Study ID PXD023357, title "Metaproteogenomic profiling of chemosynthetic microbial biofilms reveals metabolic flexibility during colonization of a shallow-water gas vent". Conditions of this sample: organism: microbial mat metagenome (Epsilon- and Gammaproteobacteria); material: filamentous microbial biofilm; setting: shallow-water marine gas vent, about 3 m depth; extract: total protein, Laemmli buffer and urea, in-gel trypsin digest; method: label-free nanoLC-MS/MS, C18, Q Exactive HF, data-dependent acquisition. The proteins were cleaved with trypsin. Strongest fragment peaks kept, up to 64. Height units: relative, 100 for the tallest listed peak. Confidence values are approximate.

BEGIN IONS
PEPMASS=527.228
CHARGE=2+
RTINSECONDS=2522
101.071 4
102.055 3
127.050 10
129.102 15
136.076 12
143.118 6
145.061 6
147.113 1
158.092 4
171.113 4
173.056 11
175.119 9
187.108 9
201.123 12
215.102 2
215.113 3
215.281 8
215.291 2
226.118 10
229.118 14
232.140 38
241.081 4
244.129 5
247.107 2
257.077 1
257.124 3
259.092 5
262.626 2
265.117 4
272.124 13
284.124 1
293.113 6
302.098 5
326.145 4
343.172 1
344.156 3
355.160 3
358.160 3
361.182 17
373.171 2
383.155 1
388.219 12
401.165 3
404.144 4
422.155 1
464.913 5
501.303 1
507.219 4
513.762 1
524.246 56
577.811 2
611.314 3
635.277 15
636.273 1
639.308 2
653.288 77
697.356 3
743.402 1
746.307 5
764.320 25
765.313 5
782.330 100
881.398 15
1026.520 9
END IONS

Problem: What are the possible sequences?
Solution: GDVEEYEGR 0.99

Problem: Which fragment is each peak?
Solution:
782.330	y6
653.288	y5
524.246	y4
232.140	y2
764.320	y6-H2O
361.182	y3
635.277	y5-H2O
881.398	y7
229.118	internal VE
272.124	b3
201.123	internal VE-CO
136.076	immonium Y
173.056	b2
175.119	y1
187.108	internal DV-CO
145.061	a2
293.113	internal EY
259.092	internal EE
244.129	a3
265.117	internal EY-CO
241.081	internal EE-H2O
158.092	y1-NH3
404.144	internal EEY-H2O
507.219	y4-NH3
401.165	b4
215.113	y2-NH3
344.156	y3-NH3
102.055	immonium E
358.160	internal VEE
215.102	internal DV
262.626	y4++
373.171	a4
422.155	internal EEY
383.155	b4-H2O
343.172	y3-H2O
Probably mixed in: VAQGAKPGEGGQLPGSK [z=3] - y1 147.113, b2 171.113, y4 388.219, y5 501.303, y8 743.402, y11 1026.520